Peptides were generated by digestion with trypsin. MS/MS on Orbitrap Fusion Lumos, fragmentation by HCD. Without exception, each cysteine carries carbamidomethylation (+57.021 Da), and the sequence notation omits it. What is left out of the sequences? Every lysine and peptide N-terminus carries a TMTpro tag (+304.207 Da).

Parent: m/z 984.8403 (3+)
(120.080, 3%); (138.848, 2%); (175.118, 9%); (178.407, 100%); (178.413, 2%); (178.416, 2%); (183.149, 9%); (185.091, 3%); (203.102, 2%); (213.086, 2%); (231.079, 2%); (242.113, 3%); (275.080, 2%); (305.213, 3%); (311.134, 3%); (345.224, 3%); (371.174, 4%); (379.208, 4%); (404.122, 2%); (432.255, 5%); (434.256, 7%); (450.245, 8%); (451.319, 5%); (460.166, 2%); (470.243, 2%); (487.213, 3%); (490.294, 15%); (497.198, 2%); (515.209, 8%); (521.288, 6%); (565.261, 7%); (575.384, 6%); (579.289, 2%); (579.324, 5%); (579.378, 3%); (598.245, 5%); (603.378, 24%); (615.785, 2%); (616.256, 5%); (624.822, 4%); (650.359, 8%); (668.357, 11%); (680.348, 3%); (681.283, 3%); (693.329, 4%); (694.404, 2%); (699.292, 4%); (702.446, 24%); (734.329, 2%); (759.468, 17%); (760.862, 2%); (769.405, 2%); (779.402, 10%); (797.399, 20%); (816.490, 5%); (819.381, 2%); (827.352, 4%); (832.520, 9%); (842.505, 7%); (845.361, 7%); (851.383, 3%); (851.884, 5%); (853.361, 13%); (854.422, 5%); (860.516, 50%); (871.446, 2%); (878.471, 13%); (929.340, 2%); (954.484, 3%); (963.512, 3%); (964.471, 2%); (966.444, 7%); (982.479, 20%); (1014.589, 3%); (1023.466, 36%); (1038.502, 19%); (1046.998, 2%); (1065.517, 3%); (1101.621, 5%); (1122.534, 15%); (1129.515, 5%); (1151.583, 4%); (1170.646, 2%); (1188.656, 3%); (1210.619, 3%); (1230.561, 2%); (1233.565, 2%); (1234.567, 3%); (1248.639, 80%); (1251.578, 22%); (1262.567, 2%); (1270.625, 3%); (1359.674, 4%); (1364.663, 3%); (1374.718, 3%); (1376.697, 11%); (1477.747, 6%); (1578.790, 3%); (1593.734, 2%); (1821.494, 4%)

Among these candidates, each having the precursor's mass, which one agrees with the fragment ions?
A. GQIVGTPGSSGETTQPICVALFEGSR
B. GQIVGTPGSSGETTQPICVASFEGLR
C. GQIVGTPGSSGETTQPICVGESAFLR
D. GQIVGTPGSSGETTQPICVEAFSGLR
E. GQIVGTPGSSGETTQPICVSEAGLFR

Option: D; peptide: GQIVGTPGSSGETTQPICVEAFSGLR. Matched fragment ions of the b and y series: 21 for A, 22 for B, 21 for C, 25 for D and 21 for E.

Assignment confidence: 99%
Ions assigned: 120.08 = F immonium, 175.12 = y1, 185.09 = int. TT-H2O, 203.10 = int. TT, 242.11 = int. PGS, 305.21 = whole tag, 345.22 = y3, 371.17 = int. PIC, 432.26 = y4, 470.24 = int. PICV, 490.29 = b2, 515.21 = int. PGSSGE, 575.38 = a3, 579.32 = y5, 603.38 = b3, 624.82 = y11 2+, 650.36 = y6, 702.45 = b4, 759.47 = b5, 779.40 = y7, 832.52 = a6, 842.51 = b6-H2O, 854.42 = y15 2+, 860.52 = b6, 878.47 = y8, 1014.59 = b8, 1038.50 = y9, 1047.00 = y20 2+, 1101.62 = b9, 1151.58 = y10, 1170.65 = b10-H2O, 1188.66 = b10, 1248.64 = y11, 1359.67 = y12-NH3, 1374.72 = b12, 1376.70 = y12, 1477.75 = y13, 1578.79 = y14